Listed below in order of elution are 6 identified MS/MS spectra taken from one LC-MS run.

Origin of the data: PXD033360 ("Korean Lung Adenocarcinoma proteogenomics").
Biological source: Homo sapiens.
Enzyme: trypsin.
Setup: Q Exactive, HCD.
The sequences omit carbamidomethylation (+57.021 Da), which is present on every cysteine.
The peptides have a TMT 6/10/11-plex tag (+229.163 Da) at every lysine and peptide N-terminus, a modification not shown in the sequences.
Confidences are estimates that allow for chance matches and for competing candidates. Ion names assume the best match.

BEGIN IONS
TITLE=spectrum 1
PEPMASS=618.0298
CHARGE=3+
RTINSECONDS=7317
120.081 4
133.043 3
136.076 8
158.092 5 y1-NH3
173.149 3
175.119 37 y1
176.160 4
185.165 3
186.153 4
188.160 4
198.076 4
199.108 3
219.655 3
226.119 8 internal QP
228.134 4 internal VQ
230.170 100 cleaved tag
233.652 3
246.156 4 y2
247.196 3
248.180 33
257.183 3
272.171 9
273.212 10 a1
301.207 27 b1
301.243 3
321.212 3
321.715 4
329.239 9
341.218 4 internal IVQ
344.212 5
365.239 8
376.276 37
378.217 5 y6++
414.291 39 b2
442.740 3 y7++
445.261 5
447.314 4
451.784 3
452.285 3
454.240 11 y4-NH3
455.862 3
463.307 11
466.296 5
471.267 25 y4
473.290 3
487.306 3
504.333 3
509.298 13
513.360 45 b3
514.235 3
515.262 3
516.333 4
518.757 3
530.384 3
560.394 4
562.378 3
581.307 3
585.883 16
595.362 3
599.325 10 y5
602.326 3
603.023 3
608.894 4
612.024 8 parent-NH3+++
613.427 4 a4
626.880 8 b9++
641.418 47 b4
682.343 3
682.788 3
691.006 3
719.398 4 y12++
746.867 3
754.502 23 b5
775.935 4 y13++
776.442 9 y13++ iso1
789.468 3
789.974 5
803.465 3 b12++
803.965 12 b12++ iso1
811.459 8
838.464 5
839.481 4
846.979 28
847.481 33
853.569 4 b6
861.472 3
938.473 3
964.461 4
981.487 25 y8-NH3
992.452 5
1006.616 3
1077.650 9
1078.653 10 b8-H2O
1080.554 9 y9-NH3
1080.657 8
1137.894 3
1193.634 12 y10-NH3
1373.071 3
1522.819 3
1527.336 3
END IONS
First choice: AIVQLVNERQPQAR with an M+1 precursor
Posterior probability: 99%
Mods: only the fixed ones
Explained intensity: 56%

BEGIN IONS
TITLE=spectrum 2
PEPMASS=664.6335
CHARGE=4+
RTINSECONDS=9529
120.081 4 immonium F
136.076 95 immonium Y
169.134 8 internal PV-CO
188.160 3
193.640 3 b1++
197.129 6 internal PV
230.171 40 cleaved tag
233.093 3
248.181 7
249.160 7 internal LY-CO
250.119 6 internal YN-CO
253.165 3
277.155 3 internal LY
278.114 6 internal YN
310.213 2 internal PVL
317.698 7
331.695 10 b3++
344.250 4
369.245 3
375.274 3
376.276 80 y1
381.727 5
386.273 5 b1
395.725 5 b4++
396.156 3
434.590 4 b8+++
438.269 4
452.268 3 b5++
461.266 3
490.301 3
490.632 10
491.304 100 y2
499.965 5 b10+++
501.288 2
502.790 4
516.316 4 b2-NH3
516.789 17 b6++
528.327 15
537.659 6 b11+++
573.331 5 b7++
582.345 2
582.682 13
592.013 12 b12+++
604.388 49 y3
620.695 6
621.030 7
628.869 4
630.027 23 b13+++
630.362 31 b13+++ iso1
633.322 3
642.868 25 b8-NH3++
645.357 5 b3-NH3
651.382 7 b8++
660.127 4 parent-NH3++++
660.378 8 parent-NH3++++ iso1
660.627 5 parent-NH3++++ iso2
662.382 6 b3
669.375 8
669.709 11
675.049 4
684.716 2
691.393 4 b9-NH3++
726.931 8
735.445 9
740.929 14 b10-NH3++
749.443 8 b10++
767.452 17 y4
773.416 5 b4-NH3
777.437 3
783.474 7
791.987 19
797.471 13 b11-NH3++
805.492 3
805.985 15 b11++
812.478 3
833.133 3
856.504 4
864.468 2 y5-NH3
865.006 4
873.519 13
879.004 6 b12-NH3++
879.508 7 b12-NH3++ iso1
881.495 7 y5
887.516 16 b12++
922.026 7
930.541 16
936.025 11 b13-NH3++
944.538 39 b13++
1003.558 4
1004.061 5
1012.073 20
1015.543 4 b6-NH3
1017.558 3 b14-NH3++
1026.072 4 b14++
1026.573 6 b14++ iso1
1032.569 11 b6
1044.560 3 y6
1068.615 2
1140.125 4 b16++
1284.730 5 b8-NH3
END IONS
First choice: RFEQLELRPVLYNYLDK with an M+1 precursor
Posterior probability: 99%
Mods: only the fixed ones
Explained intensity: 75%

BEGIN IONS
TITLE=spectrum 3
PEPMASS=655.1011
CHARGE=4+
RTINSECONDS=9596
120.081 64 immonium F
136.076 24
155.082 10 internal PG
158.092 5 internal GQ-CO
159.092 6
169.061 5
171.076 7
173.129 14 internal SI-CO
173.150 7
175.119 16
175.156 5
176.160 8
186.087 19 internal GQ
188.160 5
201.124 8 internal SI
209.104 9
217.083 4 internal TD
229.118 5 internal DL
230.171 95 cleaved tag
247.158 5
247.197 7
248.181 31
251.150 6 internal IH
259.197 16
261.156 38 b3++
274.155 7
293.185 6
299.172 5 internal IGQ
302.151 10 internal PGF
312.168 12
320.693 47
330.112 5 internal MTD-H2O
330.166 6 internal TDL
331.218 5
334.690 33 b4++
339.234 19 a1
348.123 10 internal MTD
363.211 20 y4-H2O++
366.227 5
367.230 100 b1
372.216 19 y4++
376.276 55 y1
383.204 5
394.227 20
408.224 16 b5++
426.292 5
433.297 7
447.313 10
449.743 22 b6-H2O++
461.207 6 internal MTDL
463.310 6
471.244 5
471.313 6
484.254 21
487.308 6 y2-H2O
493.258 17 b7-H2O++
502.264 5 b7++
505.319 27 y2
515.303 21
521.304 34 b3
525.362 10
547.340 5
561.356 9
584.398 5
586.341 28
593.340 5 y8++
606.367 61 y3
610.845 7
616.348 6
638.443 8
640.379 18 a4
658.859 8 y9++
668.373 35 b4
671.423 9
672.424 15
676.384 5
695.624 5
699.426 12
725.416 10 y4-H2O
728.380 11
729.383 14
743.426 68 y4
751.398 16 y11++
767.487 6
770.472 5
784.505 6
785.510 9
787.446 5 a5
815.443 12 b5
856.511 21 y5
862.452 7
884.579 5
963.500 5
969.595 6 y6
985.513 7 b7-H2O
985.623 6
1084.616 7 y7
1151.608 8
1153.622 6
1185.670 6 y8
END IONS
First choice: HPGFFTSIGQMTDLIHTEK
Posterior probability: 99%
Mods: only the fixed ones
Explained intensity: 64%

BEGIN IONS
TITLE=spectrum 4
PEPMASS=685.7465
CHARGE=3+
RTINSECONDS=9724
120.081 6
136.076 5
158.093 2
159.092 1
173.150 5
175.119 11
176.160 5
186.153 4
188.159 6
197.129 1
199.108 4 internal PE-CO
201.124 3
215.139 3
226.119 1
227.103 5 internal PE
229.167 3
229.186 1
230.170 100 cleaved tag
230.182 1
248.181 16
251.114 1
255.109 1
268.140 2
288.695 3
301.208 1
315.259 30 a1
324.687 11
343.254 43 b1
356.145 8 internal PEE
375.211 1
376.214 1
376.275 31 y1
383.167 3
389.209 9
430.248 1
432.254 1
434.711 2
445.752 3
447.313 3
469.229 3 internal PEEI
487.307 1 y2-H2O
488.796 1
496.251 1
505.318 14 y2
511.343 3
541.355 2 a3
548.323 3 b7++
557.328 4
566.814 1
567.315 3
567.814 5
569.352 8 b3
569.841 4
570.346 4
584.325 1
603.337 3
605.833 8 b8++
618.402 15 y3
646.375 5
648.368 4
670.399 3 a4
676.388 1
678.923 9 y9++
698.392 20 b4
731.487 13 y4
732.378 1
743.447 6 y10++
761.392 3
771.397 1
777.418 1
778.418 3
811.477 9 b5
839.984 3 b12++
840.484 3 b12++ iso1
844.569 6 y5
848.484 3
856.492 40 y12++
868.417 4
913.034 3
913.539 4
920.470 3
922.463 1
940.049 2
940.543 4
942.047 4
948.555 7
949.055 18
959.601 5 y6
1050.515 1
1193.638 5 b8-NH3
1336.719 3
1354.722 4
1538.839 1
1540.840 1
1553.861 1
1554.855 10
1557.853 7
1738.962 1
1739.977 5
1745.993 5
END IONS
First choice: LPEEIQRDILLEK with an M+1 precursor
Posterior probability: 99%
Mods: only the fixed ones
Explained intensity: 60%

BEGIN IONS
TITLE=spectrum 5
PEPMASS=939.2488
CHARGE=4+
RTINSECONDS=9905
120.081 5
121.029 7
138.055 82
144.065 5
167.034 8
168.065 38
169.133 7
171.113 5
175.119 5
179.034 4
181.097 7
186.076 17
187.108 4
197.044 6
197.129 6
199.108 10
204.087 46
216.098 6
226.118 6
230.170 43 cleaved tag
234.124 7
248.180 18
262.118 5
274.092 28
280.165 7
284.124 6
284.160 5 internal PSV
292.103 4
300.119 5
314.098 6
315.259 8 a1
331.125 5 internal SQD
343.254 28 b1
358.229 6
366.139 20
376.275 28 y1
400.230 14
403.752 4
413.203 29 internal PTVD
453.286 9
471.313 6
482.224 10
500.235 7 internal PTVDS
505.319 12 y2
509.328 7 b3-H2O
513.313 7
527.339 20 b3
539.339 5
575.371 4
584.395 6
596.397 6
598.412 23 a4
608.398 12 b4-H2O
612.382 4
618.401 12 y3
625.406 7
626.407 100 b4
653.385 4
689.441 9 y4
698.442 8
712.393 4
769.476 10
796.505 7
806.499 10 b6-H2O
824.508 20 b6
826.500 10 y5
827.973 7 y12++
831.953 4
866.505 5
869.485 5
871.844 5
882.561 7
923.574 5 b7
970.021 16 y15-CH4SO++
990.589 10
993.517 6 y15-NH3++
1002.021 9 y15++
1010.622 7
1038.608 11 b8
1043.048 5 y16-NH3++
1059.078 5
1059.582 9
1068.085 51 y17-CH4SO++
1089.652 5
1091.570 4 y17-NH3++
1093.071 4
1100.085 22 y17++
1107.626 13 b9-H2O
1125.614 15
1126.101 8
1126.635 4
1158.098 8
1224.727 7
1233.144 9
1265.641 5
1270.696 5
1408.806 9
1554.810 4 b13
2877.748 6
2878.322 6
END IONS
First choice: LPSVPTVDSVSQDPVSNM[Oxidation]SITERLEHALEK with an M+1 precursor
Posterior probability: 90%
Mods: oxidation on M18
Explained intensity: 45%

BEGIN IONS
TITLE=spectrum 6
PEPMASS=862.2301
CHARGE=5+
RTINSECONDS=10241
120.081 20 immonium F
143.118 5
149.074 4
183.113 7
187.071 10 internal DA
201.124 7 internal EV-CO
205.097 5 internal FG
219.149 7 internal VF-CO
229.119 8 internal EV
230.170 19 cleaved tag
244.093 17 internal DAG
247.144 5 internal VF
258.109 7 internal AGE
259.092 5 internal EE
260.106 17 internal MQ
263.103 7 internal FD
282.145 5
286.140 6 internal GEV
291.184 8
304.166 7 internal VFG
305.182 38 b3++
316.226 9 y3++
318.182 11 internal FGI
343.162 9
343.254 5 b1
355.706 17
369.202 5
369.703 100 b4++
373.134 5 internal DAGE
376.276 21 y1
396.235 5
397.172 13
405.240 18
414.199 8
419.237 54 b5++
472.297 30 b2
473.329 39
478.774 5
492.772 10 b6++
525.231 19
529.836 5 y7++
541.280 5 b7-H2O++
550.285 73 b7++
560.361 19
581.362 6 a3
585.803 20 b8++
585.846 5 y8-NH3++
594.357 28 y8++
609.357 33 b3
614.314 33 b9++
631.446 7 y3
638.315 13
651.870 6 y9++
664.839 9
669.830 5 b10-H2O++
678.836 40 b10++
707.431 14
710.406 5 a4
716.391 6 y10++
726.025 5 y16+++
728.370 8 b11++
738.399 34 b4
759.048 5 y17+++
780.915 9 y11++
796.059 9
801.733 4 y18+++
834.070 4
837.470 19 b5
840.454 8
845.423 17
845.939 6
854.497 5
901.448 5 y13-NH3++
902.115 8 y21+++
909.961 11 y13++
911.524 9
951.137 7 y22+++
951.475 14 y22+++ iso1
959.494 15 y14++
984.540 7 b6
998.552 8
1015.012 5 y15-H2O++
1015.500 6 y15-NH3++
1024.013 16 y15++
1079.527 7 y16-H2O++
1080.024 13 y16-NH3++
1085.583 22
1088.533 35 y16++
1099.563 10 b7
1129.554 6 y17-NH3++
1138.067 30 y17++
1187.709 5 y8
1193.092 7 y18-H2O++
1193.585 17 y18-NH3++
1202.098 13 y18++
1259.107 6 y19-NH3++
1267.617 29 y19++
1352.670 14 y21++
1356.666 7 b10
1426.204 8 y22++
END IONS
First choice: LEHEVFDAGEVFGIMQVEEVEEEEDEAAREVRK with an M+1 precursor
Posterior probability: 99%
Mods: only the fixed ones
Explained intensity: 78%